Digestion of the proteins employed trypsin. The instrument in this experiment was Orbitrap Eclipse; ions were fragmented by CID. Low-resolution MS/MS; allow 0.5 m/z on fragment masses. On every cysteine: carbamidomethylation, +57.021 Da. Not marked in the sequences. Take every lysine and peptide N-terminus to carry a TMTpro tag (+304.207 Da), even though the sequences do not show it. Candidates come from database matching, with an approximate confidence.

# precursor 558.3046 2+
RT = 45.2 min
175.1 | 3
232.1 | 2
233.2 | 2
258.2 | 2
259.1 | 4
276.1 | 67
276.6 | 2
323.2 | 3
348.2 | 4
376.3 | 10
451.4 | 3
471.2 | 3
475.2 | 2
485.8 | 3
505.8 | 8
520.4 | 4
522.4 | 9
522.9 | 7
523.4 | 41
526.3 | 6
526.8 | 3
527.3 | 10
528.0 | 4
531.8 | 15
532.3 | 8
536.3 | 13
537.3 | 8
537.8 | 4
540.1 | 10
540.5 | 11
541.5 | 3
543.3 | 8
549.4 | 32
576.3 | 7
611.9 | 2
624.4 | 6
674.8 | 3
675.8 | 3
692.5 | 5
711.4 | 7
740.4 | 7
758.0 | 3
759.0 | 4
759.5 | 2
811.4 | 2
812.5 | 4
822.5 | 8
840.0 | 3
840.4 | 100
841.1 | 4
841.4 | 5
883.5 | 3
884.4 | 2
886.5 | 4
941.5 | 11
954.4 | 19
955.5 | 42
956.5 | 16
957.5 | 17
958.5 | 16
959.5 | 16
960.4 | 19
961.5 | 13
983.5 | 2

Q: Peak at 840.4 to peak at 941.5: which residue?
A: gap=101.1; residue=threonine (T); residue mass=101.0

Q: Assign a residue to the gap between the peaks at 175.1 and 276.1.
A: The distance between the peaks is 101.0, which fits the residue mass of threonine (T), 101.0.

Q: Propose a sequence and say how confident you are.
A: AFTSETR
Assignment confidence: 0.99
Could also be: none close

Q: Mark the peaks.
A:
175.1 y1
258.2 y2-H2O
259.1 y2-NH3
276.1 y2
348.2 a1
376.3 b1
475.2 y4-NH3
523.4 b2
549.4 precursor-H2O++
576.3 y5-NH3
624.4 b3
711.4 b4
740.4 y6
812.5 a5
840.4 b5
941.5 b6

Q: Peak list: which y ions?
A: y1, y2 and y6.

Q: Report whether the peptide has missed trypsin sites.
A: No, none.

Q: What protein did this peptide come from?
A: Thioester domain-containing protein (KY5_2820c, A0A291Q8F9), residues 281 to 287.